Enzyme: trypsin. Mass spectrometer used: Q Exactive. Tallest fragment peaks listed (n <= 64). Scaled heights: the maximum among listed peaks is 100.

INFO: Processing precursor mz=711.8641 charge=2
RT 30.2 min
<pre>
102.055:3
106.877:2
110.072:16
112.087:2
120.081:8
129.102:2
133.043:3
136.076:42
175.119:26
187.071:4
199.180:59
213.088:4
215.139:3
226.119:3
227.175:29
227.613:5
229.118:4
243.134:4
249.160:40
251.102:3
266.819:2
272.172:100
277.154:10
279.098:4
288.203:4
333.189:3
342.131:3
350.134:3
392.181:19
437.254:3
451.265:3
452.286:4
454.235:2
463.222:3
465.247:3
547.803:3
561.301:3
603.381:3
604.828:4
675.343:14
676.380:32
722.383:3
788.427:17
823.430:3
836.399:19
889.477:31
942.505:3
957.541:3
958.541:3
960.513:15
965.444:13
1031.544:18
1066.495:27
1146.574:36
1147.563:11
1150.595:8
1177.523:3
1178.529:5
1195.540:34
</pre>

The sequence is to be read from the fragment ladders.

With m/z 711.8641 and charge 2+, the precursor has a neutral mass of 1421.714 Da.

y series, C-terminal end first, starting from the mass of water plus a proton (19.018):
y1 175.119: +156.101 = R
y3 333.189: +158.070 = maybe A + S, or G + T; order not shown
y5 561.301: +228.112 = maybe D + L/I, or E + V, or M + P; order not shown
y6 675.343: +114.042 = N
y7 788.427: +113.084 = L/I
y8 889.477: +101.050 = T
y9 960.513: +71.036 = A
y10 1031.544: +71.031 = A
y11 1146.574: +115.030 = D
The gap from the last y ion to the whole peptide (MH+) is 276.15, which corresponds to maybe L/I + Y; order not shown

b ladder as read from the N-terminus, with a proton (1.007) as the base:
b2 277.154: +276.147 = maybe L/I + Y; order not shown
b3 392.181: +115.027 = D
b4 463.222: +71.041 = A
b(n) 1147.563: +684.341 = an unassigned stretch
Final b -> MH+ less water: 257.15 = maybe E + K, or R + T; order not shown

From b 1147.563, y 333.189 and the neutral mass: 57.02 = G
From b 1147.563, y 175.119 and the neutral mass: 101.05 = T

What the steps support is (276.147 Da)DAATLN(228.112 Da)GTR; they leave the rest open. Mass does not tell L from I, so L stands for either.

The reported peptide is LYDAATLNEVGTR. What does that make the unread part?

LY weighs 276.147, for the gap of 276.147.
EV weighs 228.111, for the gap of 228.112.
The peptide's calculated mass is 1421.715 Da.

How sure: 99%
Peaks accounted for: {"175.119": "y1", "333.189": "y3", "561.301": "y5", "675.343": "y6", "788.427": "y7", "889.477": "y8", "960.513": "y9", "1031.544": "y10", "1146.574": "y11", "277.154": "b2", "392.181": "b3", "463.222": "b4", "1147.563": "b11", "942.505": "y9-H2O", "249.160": "a2", "350.134": "int YDA", "102.055": "imm. E", "112.087": "imm. R-NH3", "136.076": "imm. Y"}